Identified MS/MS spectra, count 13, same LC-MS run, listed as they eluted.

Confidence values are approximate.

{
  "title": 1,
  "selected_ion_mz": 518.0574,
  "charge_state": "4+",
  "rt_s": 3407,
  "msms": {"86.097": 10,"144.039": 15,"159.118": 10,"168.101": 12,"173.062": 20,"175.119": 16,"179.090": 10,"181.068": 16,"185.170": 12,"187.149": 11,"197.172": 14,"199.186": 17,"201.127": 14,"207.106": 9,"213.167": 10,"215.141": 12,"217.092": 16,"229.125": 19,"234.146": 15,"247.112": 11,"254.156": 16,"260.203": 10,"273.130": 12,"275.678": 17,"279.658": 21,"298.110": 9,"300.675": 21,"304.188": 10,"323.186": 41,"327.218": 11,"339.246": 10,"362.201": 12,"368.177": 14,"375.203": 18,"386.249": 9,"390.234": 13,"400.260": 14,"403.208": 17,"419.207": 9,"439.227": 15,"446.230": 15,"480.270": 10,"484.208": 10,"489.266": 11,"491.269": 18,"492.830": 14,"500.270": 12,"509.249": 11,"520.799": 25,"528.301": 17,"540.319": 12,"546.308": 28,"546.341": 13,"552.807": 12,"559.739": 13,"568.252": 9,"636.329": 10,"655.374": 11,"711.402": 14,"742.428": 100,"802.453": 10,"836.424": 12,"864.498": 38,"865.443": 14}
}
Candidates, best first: {"KPINPSGGLIGVGHPVGASGVR": "strong, 90%"}
Chemical formula: C91H153N29O26
Backbone bonds with an ion: 8 of 21
Fragment annotation:
175.119: y1+
489.266: y5+
546.308: y6+
323.186: y7++
742.428: y8+
339.246: b3+
275.678: b5++
864.498: b9+
528.301: y6-H2O+
480.270: b10-H2O++
655.374: b14-H2O++
254.156: int(PVG)
86.097: imm(L/I)

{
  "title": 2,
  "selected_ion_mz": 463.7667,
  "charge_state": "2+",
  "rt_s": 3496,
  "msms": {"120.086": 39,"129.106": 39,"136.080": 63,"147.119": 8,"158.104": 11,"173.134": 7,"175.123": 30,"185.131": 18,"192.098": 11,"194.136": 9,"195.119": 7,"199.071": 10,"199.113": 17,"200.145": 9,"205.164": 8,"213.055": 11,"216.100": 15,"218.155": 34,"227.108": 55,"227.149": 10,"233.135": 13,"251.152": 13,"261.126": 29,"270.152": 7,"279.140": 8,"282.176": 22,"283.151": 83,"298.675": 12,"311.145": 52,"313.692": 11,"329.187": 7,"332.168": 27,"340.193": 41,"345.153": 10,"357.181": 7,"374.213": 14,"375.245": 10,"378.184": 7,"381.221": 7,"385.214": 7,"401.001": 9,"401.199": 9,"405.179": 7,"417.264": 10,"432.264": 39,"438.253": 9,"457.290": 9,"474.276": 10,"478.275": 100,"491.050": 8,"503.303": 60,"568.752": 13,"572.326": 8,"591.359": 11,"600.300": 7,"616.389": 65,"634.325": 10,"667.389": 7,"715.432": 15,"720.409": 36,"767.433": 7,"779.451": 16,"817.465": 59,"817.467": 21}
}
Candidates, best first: {"FYIAGSLR": "very strong, 99%"}
Chemical formula: C44H67N11O11
Backbone bonds with an ion: 6 of 7
Fragment annotation:
175.123: y1+
375.245: y3+
432.264: y4+
503.303: y5+
616.389: y6+
779.451: y7+
311.145: b2+
283.151: a2+
216.100: int(AGS)
329.187: int(IAGS)
136.080: imm(Y)

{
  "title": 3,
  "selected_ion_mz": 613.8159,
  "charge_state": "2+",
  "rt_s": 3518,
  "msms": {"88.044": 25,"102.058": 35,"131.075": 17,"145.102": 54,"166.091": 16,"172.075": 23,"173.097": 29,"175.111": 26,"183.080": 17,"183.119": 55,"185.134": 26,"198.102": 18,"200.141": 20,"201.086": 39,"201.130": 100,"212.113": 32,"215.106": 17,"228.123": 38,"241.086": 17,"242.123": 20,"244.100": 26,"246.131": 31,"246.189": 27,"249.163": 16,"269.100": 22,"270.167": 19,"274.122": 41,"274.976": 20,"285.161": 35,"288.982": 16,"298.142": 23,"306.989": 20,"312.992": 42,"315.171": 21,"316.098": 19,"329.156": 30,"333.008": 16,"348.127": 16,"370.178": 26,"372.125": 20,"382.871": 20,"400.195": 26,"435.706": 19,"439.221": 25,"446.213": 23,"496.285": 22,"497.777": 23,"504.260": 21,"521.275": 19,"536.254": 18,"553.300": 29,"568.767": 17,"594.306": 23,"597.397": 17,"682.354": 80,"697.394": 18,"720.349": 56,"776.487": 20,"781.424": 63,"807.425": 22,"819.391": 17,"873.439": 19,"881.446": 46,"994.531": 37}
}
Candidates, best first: {"TASWVSVDYAK": "strong, 90%"}
Chemical formula: C56H83N13O18
Backbone bonds with an ion: 3 of 10
Fragment annotation:
682.354: y6+
781.424: y7+
173.097: b2+
446.213: b4+
200.141: y2-H2O+
201.130: y2-NH3+
242.123: b3-H2O+
145.102: a2+

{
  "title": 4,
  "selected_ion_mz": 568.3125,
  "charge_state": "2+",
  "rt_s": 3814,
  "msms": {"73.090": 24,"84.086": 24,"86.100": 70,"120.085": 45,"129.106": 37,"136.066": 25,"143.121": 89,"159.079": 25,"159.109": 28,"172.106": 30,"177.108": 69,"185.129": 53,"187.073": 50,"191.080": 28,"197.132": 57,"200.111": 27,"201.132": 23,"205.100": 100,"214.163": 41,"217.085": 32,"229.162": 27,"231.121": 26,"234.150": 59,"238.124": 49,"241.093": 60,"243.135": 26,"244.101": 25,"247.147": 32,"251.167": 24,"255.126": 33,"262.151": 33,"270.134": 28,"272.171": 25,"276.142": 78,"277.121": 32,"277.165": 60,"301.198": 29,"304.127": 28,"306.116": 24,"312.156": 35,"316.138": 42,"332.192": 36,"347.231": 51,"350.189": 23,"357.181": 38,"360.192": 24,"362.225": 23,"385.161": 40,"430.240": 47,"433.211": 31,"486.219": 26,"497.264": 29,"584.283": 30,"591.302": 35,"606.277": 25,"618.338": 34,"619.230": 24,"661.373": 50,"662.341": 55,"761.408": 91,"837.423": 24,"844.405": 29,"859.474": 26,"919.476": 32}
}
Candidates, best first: {"GFAVVADEISK": "very strong, 99%"}
Chemical formula: C51H82N12O17
Backbone bonds with an ion: 7 of 10
Fragment annotation:
234.150: y2+
347.231: y3+
591.302: y5+
662.341: y6+
761.408: y7+
205.100: b2+
276.142: b3+
129.106: y1-H2O+
177.108: a2+

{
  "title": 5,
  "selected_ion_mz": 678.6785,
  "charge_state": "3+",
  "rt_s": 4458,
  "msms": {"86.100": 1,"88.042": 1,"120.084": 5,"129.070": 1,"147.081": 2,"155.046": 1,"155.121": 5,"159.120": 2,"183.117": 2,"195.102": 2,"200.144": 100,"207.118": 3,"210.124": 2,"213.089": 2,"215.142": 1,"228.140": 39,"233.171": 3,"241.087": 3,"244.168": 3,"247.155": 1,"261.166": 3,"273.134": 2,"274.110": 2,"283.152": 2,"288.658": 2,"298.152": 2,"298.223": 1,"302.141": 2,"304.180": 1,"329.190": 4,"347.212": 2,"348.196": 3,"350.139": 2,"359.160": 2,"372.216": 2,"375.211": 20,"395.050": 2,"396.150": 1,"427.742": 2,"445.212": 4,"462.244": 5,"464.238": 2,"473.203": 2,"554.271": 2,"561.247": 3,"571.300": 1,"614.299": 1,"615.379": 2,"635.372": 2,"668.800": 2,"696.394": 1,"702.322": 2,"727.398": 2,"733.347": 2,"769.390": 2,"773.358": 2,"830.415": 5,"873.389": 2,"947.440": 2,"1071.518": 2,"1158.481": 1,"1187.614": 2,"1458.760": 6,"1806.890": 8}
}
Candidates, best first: {"NLFSDVGNVESEEVSRPR": "strong, 90%"}
Chemical formula: C85H136N26O32
Backbone bonds with an ion: 6 of 17
Fragment annotation:
372.216: y6++
1187.614: y10+
830.415: y15++
1806.890: y16+
228.140: b2+
375.211: b3+
462.244: b4+
733.347: b7+
427.742: y7-H2O++
1071.518: y9-NH3+
210.124: b2-H2O+
445.212: b4-NH3+
200.144: a2+
347.212: a3+
233.171: int(LF-CO)
261.166: int(LF)
302.141: int(SDV)
348.196: int(LFS)
350.139: int(FSD)
359.160: int(SDVG)
86.100: imm(L/I)
88.042: imm(D)
120.084: imm(F)

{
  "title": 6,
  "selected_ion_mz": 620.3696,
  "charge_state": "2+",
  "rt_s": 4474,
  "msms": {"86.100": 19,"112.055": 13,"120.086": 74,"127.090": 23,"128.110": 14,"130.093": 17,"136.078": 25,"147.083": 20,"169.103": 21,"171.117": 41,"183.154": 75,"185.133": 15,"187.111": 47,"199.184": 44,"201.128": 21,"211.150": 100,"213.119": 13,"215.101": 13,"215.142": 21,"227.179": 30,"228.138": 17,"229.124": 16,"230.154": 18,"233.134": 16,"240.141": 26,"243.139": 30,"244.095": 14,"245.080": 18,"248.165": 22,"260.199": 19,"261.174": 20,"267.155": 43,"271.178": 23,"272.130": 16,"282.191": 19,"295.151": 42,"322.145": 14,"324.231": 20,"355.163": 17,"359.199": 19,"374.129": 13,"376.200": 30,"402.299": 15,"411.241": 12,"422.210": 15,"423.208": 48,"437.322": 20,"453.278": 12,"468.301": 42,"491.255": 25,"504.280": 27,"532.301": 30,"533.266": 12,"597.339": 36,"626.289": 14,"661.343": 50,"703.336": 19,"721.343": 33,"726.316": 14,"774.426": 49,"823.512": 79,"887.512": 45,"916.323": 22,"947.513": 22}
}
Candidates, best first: {"AAPIILEPIM[Oxidation]R": "strong, 90%"}
Chemical formula: C56H98N14O15S
Backbone bonds with an ion: 5 of 10
Fragment annotation:
532.301: y4+
661.343: y5+
774.426: y6+
887.512: y7+
240.141: b3+
468.301: y4-CH4SO+
597.339: y5-CH4SO+
823.512: y7-CH4SO+
86.100: imm(L/I)

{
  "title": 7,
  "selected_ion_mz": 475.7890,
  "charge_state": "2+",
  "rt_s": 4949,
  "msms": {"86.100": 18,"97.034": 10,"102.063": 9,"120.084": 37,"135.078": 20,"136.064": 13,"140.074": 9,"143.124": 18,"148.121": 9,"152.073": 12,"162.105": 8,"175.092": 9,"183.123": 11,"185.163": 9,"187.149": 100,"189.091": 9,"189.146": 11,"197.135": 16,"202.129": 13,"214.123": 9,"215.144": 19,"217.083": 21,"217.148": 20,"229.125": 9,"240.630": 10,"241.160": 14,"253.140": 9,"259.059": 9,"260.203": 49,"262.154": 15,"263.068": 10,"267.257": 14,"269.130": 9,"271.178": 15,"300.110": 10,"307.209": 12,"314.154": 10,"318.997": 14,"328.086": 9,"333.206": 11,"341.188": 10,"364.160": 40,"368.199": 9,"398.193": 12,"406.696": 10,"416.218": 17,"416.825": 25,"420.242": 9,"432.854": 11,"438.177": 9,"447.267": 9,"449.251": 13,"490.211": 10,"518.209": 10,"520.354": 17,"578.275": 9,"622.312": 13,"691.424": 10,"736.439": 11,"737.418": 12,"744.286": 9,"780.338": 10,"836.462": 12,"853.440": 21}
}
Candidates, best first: {"TLTDFILK": "very strong, 99%"}
Chemical formula: C45H75N9O13
Backbone bonds with an ion: 4 of 7
Fragment annotation:
260.203: y2+
520.354: y4+
736.439: y6+
215.144: b2+
578.275: b5+
197.135: b2-H2O+
187.149: a2+
364.160: int(TDF)
86.100: imm(L/I)
120.084: imm(F)

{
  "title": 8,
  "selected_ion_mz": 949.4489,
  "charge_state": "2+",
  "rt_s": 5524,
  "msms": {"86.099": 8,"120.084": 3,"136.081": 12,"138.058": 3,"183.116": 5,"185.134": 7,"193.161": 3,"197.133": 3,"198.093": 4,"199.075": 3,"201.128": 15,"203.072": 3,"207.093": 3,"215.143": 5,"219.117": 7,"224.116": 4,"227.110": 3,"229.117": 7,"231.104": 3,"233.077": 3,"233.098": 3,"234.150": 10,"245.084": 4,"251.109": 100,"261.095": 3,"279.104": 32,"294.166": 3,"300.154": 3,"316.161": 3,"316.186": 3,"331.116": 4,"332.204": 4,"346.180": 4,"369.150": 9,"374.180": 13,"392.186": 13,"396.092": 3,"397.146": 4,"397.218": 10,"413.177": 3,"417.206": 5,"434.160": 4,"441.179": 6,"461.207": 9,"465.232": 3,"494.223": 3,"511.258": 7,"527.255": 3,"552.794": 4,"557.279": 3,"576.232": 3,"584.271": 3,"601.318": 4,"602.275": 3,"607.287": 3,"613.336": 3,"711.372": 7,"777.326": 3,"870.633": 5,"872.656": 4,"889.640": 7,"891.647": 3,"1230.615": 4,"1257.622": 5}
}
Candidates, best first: {"DYISYTTDDLSLNYSK": "strong, 90%"}
Chemical formula: C84H124N18O32
Backbone bonds with an ion: 6 of 15
Fragment annotation:
234.150: y2+
397.218: y3+
511.258: y4+
711.372: y6+
279.104: b2+
392.186: b3+
494.223: y4-NH3+
261.095: b2-H2O+
374.180: b3-H2O+
461.207: b4-H2O+
251.109: a2+
183.116: int(IS-H2O)
201.128: int(IS)
316.161: int(DLS)
527.255: int(YISY)
86.099: imm(L/I)
136.081: imm(Y)

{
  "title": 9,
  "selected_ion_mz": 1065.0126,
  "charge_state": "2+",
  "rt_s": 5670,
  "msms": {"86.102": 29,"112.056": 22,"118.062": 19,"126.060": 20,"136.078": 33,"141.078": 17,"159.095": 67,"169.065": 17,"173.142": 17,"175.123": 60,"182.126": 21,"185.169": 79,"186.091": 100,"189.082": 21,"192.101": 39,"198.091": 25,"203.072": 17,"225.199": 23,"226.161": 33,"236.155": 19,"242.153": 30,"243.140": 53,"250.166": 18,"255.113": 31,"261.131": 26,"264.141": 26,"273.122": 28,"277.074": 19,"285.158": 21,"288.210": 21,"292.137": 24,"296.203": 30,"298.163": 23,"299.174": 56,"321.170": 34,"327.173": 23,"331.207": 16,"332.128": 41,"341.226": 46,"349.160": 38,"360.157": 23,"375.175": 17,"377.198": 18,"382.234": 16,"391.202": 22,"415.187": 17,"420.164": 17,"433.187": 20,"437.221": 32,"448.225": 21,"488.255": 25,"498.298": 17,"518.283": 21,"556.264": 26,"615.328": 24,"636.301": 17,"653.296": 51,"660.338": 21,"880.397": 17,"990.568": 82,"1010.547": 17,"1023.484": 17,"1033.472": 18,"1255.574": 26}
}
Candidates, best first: {"VLQGYAGWSSGQLESEFDR": "strong, 90%"}
Chemical formula: C94H137N25O32
Backbone bonds with an ion: 5 of 18
Fragment annotation:
175.123: y1+
437.221: y3+
653.296: y5+
1023.484: y8+
341.226: b3+
273.122: y2-NH3+
615.328: b6-NH3+
185.169: a2+
136.078: imm(Y)
159.095: imm(W)

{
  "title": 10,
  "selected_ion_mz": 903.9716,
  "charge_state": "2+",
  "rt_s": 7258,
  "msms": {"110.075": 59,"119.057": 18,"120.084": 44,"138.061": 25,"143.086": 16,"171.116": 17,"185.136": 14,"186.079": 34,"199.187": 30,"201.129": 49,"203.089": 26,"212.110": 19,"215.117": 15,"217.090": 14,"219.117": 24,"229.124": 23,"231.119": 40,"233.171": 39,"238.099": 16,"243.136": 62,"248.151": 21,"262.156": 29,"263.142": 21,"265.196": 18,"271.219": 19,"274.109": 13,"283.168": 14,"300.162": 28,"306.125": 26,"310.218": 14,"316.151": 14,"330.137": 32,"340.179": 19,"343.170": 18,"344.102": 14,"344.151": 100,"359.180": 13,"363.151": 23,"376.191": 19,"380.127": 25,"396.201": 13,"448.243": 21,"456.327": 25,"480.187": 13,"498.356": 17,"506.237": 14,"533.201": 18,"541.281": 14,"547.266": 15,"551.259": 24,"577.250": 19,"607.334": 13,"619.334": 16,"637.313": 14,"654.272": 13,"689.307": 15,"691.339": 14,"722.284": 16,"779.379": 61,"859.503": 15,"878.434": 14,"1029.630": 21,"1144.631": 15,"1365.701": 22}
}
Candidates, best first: {"LDDVGYDGLELISEIR": "strong, 90%"}
Chemical formula: C79H127N19O29
Backbone bonds with an ion: 5 of 15
Fragment annotation:
859.503: y7+
1029.630: y9+
1144.631: y10+
229.124: b2+
344.151: b3+
201.129: a2+
316.151: a3+

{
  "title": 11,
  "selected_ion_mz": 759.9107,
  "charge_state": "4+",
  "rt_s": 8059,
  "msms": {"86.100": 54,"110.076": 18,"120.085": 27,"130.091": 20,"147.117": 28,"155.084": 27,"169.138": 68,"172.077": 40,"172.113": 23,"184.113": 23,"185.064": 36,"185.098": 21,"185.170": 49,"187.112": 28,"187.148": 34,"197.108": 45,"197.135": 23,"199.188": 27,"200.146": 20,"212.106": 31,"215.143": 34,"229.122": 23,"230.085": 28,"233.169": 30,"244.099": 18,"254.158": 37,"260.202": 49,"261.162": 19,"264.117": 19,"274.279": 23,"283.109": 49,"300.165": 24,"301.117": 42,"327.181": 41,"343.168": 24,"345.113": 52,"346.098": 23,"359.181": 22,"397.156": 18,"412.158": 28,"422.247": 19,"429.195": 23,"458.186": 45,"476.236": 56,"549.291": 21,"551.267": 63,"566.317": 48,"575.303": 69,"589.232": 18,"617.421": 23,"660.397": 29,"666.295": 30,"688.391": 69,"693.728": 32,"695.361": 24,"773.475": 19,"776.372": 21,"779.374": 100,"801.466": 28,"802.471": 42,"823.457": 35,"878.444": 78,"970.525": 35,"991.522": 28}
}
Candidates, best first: {"GRFDVILVDSSDPVGPAEVLFKEPFFR": "strong, 90%"}
Chemical formula: C142H214N34O40
Backbone bonds with an ion: 8 of 26
Fragment annotation:
566.317: y4+
695.361: y5+
823.457: y6+
970.525: y7+
476.236: b4+
575.303: b5+
688.391: b6+
801.466: b7+
549.291: y4-NH3+
197.108: b2-NH3+
660.397: a6+
773.475: a7+
254.158: int(PVG)
300.165: int(AEV)
422.247: int(PVGPA)
86.100: imm(L/I)
120.085: imm(F)

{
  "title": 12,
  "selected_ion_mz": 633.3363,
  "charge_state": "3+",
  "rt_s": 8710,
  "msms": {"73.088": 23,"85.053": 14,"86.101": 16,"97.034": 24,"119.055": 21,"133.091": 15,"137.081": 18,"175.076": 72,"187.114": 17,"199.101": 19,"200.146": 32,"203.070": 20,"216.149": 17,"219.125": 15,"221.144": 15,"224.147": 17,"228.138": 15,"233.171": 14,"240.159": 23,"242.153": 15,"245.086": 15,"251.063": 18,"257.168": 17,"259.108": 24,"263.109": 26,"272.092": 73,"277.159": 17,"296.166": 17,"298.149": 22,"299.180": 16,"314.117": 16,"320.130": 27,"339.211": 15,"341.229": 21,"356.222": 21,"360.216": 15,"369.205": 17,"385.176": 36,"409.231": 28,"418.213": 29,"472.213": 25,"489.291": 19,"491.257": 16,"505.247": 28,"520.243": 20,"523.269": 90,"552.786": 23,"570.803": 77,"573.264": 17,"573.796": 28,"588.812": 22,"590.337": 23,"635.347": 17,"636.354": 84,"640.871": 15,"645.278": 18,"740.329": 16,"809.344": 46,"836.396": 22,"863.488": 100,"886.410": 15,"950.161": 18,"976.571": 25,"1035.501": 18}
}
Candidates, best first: {"DSSLSDFGIINLLNAYR": "strong, 90%"}
Chemical formula: C84H132N22O28
Backbone bonds with an ion: 7 of 16
Fragment annotation:
409.231: y3+
523.269: y4+
636.354: y5+
863.488: y7+
976.571: y8+
203.070: b2+
809.344: b8+
1035.501: b10+
272.092: b3-H2O+
385.176: b4-H2O+
472.213: b5-H2O+
175.076: a2+
299.180: int(LNA)
320.130: int(DFG)
341.229: int(IIN)

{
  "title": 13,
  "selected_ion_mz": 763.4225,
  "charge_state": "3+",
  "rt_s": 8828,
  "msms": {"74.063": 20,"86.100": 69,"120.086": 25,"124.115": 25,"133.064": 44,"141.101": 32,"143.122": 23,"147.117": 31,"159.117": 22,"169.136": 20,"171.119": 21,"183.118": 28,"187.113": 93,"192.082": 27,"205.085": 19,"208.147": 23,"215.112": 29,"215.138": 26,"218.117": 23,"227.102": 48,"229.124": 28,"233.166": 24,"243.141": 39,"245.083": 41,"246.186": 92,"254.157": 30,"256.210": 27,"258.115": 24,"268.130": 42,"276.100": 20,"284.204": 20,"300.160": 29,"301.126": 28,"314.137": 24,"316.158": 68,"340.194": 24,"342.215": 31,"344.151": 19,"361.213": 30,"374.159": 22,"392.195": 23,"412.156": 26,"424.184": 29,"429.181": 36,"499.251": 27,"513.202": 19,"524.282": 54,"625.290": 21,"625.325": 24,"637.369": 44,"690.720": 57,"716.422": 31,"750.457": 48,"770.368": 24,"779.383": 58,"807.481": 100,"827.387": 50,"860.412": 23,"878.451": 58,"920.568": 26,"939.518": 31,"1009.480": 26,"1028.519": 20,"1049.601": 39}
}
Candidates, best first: {"SVEDPEIGISLVELGLIYDVK": "very strong, 99%"}
Chemical formula: C104H170N22O35
Backbone bonds with an ion: 13 of 20
Fragment annotation:
147.117: y1+
74.063: y1++
246.186: y2+
361.213: y3+
524.282: y4+
637.369: y5+
750.457: y6+
807.481: y7+
920.568: y8+
1049.601: y9+
187.113: b2+
316.158: b3+
770.368: b7+
827.387: b8+
1009.480: b10-H2O+
159.117: a2+
284.204: int(IGI)
300.160: int(EIG)
340.194: int(PEI)
342.215: int(LVE)
344.151: int(VED)
392.195: int(IYD)
86.100: imm(L/I)

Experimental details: The study catalogues the global proteome of the saprophytic spirochete Leptospira biflexa serovar Patoc strain Patoc 1 (Paris). It compares the proteome with that of pathogenic Leptospira interrogans by orthology analysis. The runs are gel sections of SDS-PAGE lanes of L. biflexa protein samples. Leptospira biflexa cell proteins separated by SDS-PAGE; lanes cut into sections, in-gel digested, analysed by LC-MS/MS on a Q Exactive. Recorded for this sample: organism: Leptospira biflexa; strain: serovar Patoc strain Patoc 1 (Paris); fraction: gel section 9. The protease here was trypsin. MS used: Q Exactive.